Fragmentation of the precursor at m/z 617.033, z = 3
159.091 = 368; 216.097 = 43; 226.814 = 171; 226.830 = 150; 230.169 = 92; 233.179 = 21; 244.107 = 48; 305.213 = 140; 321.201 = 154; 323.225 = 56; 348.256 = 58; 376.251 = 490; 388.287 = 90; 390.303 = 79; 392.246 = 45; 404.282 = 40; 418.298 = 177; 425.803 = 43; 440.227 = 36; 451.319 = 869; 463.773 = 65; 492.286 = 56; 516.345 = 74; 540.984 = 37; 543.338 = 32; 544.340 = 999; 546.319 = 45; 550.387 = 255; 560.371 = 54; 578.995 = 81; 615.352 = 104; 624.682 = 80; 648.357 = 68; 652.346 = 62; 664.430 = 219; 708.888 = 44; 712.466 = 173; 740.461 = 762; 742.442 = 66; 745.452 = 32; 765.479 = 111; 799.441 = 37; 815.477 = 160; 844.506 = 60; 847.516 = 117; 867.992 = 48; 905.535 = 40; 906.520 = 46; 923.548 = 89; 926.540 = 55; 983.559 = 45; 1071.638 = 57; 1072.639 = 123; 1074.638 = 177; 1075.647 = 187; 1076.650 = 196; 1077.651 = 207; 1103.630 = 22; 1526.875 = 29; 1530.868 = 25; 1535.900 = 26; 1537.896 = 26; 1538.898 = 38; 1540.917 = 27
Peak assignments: 451.319: y(1) +K[TMTpro], 550.387: y(2) +V, 664.430: y(3) +N, 765.479: y(4) +T, 923.548: y(6) +GT, 376.251: b(1) +[TMTpro]-A, 544.340: b(3) +PA, 740.461: b(5) +PV, 926.540: b(6) +W, 983.559: b(7) +G, 905.535: y(6)-H2O, 906.520: y(6)-NH3, 348.256: a(1), 516.345: a(3), 712.466: a(5), 216.097: TN internal, 244.107: WG internal, 440.227: PVWG internal, 159.091: imm W, 305.213: tag ion
Ranked matches: {"[TMTpro]-APAPVWGTTNVK[TMTpro]": "very strong"}
Modifications: a TMTpro tag on the N-terminus and a TMTpro tag on K12
Formula: C73[13C]14H139N17[15N]4O22
Intensity explained: 58%
Backbone bonds with an ion: 9 of 11
From protein: GTPase Der (engA, Q6MLR3)
Protein's organism: Bdellovibrio bacteriovorus
Measured neutral mass: 1848.077 Da

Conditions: Derived from Bdellovibrio bacteriovorus HD100. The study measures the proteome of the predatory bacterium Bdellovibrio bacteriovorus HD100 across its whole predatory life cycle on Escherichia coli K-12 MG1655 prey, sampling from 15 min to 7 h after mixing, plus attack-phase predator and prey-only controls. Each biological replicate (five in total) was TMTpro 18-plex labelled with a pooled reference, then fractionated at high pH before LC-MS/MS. Sample conditions: strain: HD100 and K-12 MG1655; material: cell pellet; genotype: wild type; medium: Ca/HEPES buffer. Proteolytic enzyme: trypsin. Analysis was carried out on Orbitrap Fusion Lumos.